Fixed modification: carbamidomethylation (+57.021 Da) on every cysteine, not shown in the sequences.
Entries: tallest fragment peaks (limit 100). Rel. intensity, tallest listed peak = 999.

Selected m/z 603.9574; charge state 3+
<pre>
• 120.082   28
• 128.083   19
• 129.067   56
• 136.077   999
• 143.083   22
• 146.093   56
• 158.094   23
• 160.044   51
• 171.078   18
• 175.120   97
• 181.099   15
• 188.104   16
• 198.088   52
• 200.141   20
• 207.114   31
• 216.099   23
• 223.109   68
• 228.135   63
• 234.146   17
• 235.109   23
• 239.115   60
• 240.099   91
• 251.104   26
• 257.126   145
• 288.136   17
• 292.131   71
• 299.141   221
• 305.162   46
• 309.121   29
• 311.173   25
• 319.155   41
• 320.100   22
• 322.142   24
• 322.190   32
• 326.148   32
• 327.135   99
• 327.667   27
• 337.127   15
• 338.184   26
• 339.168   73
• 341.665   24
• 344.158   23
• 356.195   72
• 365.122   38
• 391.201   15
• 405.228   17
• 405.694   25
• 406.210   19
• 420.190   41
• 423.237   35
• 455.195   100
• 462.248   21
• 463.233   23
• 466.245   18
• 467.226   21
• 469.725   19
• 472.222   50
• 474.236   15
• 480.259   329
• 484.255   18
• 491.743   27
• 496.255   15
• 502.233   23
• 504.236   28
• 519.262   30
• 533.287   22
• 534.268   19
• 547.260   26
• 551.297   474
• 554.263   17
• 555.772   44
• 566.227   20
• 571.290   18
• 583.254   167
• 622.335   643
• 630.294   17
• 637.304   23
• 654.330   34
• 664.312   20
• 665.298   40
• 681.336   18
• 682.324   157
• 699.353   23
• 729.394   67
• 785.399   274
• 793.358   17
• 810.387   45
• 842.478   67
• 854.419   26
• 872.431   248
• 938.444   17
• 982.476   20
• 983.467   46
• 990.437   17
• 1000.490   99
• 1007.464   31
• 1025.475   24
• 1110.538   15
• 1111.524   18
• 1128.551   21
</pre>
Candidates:
  YYQQVQQSYAAGTFR	0.99
PTMs: none
Elemental formula: C82H116N22O25
Calculated mass: 1808.8482 Da
Matched intensity: 82%
Backbone bonds with an ion: 13 of 14
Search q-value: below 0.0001
Protein: Uncharacterized protein LOC113496134 (LOC113496134, A0A7E5VRY9)
Residues: 462-476
Precursor neutral mass: 1808.850 Da
Order not shown by the fragments: none
Identified fragments: F immonium 120.082, internal-AG 129.067, Y immonium 136.077, internal-AA 143.083, y1-NH3+ 158.094, y1+ 175.120, internal-QS-CO 188.104, internal-QS-H2O 198.088, internal-QV-CO 200.141, internal-YA-CO 207.114, internal-QS 216.099, internal-SY-CO 223.109, internal-QV 228.135, internal-YA 235.109, internal-SY 251.104, internal-QQ 257.126, internal-YQ 292.131, a2+ 299.141, y2-NH3+ 305.162, internal-SYA 322.142, y2+ 322.190, internal-QQS-H2O 326.148, b2+ 327.135, internal-QQS 344.158, internal-QQV 356.195, y3-H2O+ 405.228, y3-NH3+ 406.210, internal-YQQ 420.190, y3+ 423.237, b3+ 455.195, y4-H2O+ 462.248, y4-NH3+ 463.233, y4+ 480.259, internal-QQVQ 484.255, y9-H2O++ 491.743, internal-YQQV 519.262, y5-H2O+ 533.287, y5-NH3+ 534.268, y5+ 551.297, y10-H2O++ 555.772, b4-NH3+ 566.227, b4+ 583.254, y6+ 622.335, a5+ 654.330, b5-H2O+ 664.312, b5-NH3+ 665.298, b5+ 682.324, y7+ 785.399, b6-NH3+ 793.358, b6+ 810.387, y8-H2O+ 854.419, y8+ 872.431, b7+ 938.444, y9-H2O+ 982.476, y9-NH3+ 983.467, y9+ 1000.490, b8-H2O+ 1007.464, b8+ 1025.475, y10-H2O+ 1110.538, y10-NH3+ 1111.524, y10+ 1128.551

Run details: The sample is from Trichoplusia ni. Recorded for this sample: strain: High Five cells; material: purified recombinant human UBR4/KCMF1/CALM1 complex with copurified insect proteins; extract: HisTrap affinity and size-exclusion purification. Proteins were cut into peptides with trypsin. Instrument and fragmentation method: Orbitrap Exploris 480, HCD.